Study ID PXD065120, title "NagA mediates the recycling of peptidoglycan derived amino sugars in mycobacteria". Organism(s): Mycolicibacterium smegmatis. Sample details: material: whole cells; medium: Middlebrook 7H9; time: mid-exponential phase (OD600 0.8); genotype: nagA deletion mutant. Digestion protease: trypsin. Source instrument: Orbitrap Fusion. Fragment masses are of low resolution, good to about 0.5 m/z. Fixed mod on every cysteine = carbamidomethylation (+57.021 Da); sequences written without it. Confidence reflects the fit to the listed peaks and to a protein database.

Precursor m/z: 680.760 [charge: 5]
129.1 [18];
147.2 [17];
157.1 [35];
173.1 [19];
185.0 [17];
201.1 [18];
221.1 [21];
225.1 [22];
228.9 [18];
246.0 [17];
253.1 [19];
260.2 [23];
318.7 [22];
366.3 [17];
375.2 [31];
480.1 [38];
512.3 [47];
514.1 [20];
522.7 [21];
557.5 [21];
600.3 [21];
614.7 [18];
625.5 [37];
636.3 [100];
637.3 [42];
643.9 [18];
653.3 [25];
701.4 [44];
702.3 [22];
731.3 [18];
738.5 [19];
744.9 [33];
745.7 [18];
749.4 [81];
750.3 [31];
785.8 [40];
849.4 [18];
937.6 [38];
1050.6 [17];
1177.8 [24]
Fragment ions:
147.2,y1+ +K
260.2,y2+ +L
375.2,y3+ +D
512.3,y4+ +H
625.5,y5+ +I
738.5,y6+ +L
937.6,y8+ +AQ
1050.6,y9+ +L
1177.8,y20++
785.8,y20+++
225.1,b2+ +HS
480.1,b5+ +TPG
636.3,b7+ +VG
318.7,b7++
749.4,b8+ +L
129.1,y1-H2O+
731.3,b8-H2O+
637.3,b7+ iso1
750.3,b8+ iso1
Peptide matches:
1. HSTPGVGLISPPPHHDIYSIEDLAQLIHDLK (99%)
Modifications: none | Calculated monoisotopic mass: 3398.7623 Da | Share of listed intensity explained: 59% | Bond coverage: 13 of 30 | Observed mass: 3398.764 Da | Stretches of unproven order: H1-S2, T3-G5, V6-G7, I9-P11, P12-D22, A24-Q25